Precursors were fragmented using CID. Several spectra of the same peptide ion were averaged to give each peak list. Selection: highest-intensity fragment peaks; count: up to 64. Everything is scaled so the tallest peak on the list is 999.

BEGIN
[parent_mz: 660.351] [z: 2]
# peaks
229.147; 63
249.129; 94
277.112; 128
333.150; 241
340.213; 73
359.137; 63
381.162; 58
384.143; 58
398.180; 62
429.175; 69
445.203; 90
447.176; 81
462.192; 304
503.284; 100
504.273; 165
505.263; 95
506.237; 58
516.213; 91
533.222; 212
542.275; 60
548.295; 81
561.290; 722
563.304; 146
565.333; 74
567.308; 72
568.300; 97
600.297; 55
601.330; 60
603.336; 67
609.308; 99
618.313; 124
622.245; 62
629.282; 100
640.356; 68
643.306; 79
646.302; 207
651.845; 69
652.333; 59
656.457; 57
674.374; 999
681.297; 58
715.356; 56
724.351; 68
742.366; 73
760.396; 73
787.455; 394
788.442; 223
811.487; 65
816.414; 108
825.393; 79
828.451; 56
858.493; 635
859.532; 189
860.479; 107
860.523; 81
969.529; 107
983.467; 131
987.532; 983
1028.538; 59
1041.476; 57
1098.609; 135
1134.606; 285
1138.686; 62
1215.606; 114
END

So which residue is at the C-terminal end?
R, arginine.

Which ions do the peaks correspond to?
277.112 [internal-FE]; 333.150 [b3]; 462.192 [b4]; 504.273 [y4]; 533.222 [b5]; 561.290 [y5]; 629.282 [b6-NH3]; 674.374 [y6]; 742.366 [b7-NH3]; 787.455 [y7]; 816.414 [b8]; 858.493 [y8]; 969.529 [y9-H2O]; 987.532 [y9]; 1134.606 [y10]

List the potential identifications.
  NAFEALLGELSR [0.99]